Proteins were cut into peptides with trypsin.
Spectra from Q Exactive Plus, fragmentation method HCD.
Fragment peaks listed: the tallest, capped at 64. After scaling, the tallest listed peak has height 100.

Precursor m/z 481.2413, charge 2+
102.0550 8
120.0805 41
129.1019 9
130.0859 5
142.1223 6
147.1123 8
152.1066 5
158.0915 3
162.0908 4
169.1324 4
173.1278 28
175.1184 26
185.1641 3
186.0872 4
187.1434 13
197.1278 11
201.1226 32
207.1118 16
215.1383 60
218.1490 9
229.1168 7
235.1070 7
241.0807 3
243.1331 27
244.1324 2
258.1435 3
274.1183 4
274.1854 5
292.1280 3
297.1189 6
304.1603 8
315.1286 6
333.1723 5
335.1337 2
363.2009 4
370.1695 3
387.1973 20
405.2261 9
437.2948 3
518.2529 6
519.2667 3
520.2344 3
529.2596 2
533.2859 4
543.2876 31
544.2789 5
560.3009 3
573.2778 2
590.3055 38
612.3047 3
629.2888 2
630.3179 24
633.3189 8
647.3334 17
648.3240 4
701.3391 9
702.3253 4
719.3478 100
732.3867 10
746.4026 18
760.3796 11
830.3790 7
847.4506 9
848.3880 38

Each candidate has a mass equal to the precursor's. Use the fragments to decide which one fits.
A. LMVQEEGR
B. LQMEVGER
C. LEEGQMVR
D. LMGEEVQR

LEEGQMVR, listed as C. The matched b and y ions number 2 for A, 3 for B, 8 for C and 2 for D.

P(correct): 99%
What each peak is: 102.0550 immonium E | 158.0915 y1-NH3 | 175.1184 y1 | 186.0872 int(GQ) | 215.1383 a2 | 243.1331 b2 | 274.1854 y2 | 297.1189 int(EGQ-H2O) | 315.1286 int(EGQ) | 405.2261 y3 | 533.2859 y4 | 573.2778 y5-NH3 | 590.3055 y5 | 701.3391 y6-H2O | 702.3253 y6-NH3 | 719.3478 y6 | 830.3790 y7-H2O | 848.3880 y7